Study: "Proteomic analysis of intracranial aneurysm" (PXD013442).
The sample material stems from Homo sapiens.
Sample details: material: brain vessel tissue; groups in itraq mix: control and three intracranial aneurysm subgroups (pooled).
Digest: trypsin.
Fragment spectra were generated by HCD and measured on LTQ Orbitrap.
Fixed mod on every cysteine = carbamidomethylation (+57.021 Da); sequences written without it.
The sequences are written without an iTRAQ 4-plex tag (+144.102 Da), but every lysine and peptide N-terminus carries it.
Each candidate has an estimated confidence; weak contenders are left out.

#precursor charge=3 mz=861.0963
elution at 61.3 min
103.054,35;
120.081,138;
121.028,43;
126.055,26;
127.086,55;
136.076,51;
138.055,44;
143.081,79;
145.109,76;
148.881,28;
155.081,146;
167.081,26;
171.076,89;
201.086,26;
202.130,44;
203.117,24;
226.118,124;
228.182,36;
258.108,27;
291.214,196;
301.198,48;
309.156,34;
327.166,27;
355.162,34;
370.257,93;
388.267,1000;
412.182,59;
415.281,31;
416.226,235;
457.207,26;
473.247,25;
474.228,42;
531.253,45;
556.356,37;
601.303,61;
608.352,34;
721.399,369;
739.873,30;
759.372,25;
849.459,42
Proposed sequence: GVDGQTGSGTVPGAEGFAGAP[Oxidation]GYPK [high, 90%]
Mods: oxidation on P21
Elemental formula: C107[13C]6H173N29[15N]2O38
Matched intensity: 86%
Protein: EMILIN-2 (EMILIN2, Q9BXX0)
Position in protein: 867-891
Neutral mass: 2580.267 Da
Peak identities:
103.054,35 [?];
120.081,138 [imm(F)];
121.028,43 [?];
126.055,26 [?];
127.086,55 [PG-CO internal];
136.076,51 [imm(Y)];
138.055,44 [?];
143.081,79 [P[Oxidation]G-CO internal];
145.109,76 [cleaved tag];
148.881,28 [?];
155.081,146 [PG internal];
167.081,26 [?];
171.076,89 [P[Oxidation]G internal];
201.086,26 [AE internal];
202.130,44 [b1];
203.117,24 [?];
226.118,124 [PGA internal];
228.182,36 [?];
258.108,27 [GAE internal];
291.214,196 [y1];
301.198,48 [b2];
309.156,34 [?];
327.166,27 [?];
355.162,34 [PGAE internal];
370.257,93 [y2-H2O];
388.267,1000 [y2];
412.182,59 [PGAEG internal];
415.281,31 [?];
416.226,235 [b3];
457.207,26 [?];
473.247,25 [b4];
474.228,42 [?];
531.253,45 [?];
556.356,37 [?];
601.303,61 [b5];
608.352,34 [y4];
721.399,369 [y5];
739.873,30 [y14(2+)];
759.372,25 [b7];
849.459,42 [y7]